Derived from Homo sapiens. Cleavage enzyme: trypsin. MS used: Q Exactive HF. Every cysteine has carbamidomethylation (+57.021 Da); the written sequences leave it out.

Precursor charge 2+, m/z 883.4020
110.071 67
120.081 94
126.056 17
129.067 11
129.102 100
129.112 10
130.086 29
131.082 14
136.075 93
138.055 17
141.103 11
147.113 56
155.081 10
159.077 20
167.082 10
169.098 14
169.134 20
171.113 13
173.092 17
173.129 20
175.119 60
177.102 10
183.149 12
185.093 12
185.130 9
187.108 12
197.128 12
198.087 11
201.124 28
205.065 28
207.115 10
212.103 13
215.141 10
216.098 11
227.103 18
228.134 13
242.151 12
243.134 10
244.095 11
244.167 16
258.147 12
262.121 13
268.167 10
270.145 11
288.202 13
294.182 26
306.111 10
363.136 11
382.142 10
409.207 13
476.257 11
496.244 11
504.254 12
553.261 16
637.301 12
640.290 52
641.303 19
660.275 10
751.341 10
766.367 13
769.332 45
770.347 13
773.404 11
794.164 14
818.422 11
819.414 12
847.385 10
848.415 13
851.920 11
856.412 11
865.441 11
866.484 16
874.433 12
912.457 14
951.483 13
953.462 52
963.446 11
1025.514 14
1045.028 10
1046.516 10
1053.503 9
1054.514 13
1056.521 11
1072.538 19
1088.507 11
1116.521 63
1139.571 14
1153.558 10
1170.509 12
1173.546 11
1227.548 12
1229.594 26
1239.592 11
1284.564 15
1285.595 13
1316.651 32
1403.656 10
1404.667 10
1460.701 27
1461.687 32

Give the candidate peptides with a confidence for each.
SAM[Oxidation]GSSLYALESGSDFK (0.99)

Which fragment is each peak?
129.102,y(1)-H2O+
120.081,immonium F
136.075,immonium Y
1116.521,y(10)+
147.113,y(1)+
953.462,y(9)+
640.290,y(6)+
769.332,y(7)+
1316.651,y(12)+
130.086,y(1)-NH3+
1460.701,y(14)+
294.182,y(2)+
1229.594,y(11)+
159.077,b(2)+
553.261,y(5)+
131.082,a(2)+
409.207,y(3)+
363.136,b(4)+
496.244,y(4)+
1404.667,y(13)+ 13C
1403.656,y(13)+
306.111,b(3)+

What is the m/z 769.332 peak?
What appears at m/z 769.332 is y(7)+, namely the last 7 residues (ESGSDFK), charge 1+.